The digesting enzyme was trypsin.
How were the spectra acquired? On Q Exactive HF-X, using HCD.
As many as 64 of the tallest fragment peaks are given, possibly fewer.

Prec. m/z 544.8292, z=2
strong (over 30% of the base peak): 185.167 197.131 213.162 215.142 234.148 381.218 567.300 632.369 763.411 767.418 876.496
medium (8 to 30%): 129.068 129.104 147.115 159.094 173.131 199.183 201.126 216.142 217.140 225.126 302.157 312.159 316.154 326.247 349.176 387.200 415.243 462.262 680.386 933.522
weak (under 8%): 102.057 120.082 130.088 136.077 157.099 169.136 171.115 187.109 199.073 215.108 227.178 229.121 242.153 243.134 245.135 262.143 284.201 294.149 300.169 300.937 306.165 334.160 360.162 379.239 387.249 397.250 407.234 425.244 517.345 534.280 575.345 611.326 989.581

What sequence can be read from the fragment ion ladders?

The neutral mass calculated from the precursor m/z 544.8292 and charge 2+ is 1087.644 Da.

y ions read from the C-terminal end; the starting point is water plus a proton (19.018):
y1 147.115: +128.097 = K
y2 262.143: +115.028 = D
y3 349.176: +87.033 = S
y4 462.262: +113.086 = L/I
y5 575.345: +113.083 = L/I
y6 632.369: +57.024 = G
y7 763.411: +131.042 = M
y8 876.496: +113.085 = L/I
y9 989.581: +113.085 = L/I
From the final y ion to the full peptide (MH+): 99.07 = V

b ions in order from the N-terminus, measured from a proton (1.007):
b2 213.162: +212.155 = maybe L/I + V; order not shown
b3 326.247: +113.085 = L/I

The peptide VIIMGILSDK is the match, with a theoretical mass of 1087.631 Da. These steps cannot tell L from I.

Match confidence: near certain, 99%
Fragment matches: 147.115 y1 | 262.143 y2 | 349.176 y3 | 462.262 y4 | 575.345 y5 | 632.369 y6 | 763.411 y7 | 876.496 y8 | 989.581 y9 | 213.162 b2 | 326.247 b3 | 129.104 y1-H2O | 130.088 y1-NH3 | 185.167 a2 | 284.201 internal-GIL | 302.157 internal-IMG | 316.154 internal-LSD | 415.243 internal-IIMG